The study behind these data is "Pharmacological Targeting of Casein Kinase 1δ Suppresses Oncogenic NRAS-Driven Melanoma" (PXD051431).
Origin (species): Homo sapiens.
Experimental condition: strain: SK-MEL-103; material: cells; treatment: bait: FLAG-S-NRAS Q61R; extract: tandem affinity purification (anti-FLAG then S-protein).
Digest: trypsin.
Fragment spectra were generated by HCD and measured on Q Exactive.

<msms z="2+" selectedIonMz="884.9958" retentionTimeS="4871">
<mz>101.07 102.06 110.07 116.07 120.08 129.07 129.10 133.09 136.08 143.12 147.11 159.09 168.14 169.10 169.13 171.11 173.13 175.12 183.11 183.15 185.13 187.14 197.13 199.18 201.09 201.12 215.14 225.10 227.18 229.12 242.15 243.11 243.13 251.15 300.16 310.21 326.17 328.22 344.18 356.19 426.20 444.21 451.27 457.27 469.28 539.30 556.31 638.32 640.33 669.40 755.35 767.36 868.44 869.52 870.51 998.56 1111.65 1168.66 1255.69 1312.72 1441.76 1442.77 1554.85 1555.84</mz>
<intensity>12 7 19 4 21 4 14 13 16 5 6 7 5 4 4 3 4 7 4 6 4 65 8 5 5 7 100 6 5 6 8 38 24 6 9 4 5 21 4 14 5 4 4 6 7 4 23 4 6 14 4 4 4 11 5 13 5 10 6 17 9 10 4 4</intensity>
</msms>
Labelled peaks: y2 at 243.11; y3 at 356.19; y4 at 469.28; y5 at 556.31; y6 at 669.40; y8 at 869.52; y9 at 998.56; y10 at 1111.65; y11 at 1168.66; y12 at 1255.69; y13 at 1312.72; y14 at 1441.76; y15 at 1554.85; b2 at 215.14; b3 at 328.22; b4 at 457.27; y2-H2O at 225.10; y4-H2O at 451.27; b2-H2O at 197.13; b3-H2O at 310.21; b7-H2O at 640.33; a2 at 187.14; int. GL-CO at 143.12; int. GL at 171.11; int. SI-CO at 173.13; int. SI-H2O at 183.11; int. LL-CO at 199.18; int. SI at 201.12; int. LL at 227.18; int. LE at 243.13; int. IH at 251.15; int. LEG at 300.16; immonium E at 102.06; immonium H at 110.07; y14 M+1 at 1442.77; y15 M+1 at 1555.84
Ranked matches:
1. TLLEGSGLESIISIIHS [99%]
PTMs: none | Theoretical neutral mass: 1767.9618 Da | Precursor error: +8.6 ppm | Share of listed intensity explained: 73% | Cleavages seen: 13 of 16 | Observed mass: 1767.977 Da | Specificity: one end was not made by the enzyme | Order not shown by the fragments: T1-L2, S10-I11, H16-S17